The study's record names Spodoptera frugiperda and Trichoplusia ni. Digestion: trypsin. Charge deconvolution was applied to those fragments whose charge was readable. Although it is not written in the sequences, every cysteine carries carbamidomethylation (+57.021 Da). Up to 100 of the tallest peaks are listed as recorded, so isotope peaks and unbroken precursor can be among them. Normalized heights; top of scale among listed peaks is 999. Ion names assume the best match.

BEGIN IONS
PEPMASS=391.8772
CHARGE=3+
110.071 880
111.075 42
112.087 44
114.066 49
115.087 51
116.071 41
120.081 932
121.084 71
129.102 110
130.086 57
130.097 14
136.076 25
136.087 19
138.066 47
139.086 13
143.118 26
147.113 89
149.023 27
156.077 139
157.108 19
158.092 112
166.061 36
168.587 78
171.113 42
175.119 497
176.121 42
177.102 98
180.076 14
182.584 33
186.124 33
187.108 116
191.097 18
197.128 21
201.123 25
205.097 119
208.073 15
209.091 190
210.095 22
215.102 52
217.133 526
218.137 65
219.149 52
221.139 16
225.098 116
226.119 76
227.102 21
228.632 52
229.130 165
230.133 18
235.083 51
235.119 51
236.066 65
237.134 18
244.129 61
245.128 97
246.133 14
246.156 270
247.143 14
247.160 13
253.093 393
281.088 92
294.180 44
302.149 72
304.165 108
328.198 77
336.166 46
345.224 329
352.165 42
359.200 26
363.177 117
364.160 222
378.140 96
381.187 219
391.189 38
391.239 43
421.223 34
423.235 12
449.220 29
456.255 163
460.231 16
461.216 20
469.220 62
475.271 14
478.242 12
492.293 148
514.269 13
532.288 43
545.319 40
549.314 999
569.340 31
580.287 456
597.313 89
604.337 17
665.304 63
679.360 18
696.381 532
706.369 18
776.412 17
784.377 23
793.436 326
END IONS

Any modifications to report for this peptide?
Nope.

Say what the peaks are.
110.071	imm H
111.075	imm H isotope
112.087	imm R-17
120.081	imm F
121.084	imm F isotope
143.118	internal-VA-28
157.108	y1-18
158.092	y1-17
171.113	internal-VA
175.119	y1
176.121	y1 isotope
177.102	internal-FG-28
182.584	b3-17^2+
191.097	b3^2+
205.097	internal-FG
217.133	internal-PF-28
218.137	internal-PF-28 isotope
219.149	internal-FV-28
225.098	internal-DH-28
226.119	b2-18
227.102	b2-17
229.130	y2-17
230.133	y2-17 isotope
235.119	internal-HP
244.129	b2
245.128	internal-PF
246.133	internal-PF isotope
246.156	y2
247.143	internal-FV
247.160	y2 isotope
253.093	internal-DH
302.149	internal-PFG
304.165	internal-GFV
328.198	y3-17
345.224	y3
352.165	internal-FGF
363.177	b3-18
364.160	b3-17
381.187	b3
449.220	internal-PFGF
460.231	b4-18
461.216	b4-17
475.271	y4-17
478.242	b4
492.293	y4
532.288	y5-17
549.314	y5
665.304	b6-17
679.360	y6-17
696.381	y6
776.412	y7-17
793.436	y7

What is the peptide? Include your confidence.
KDHPFGFVAR (confidence 99%)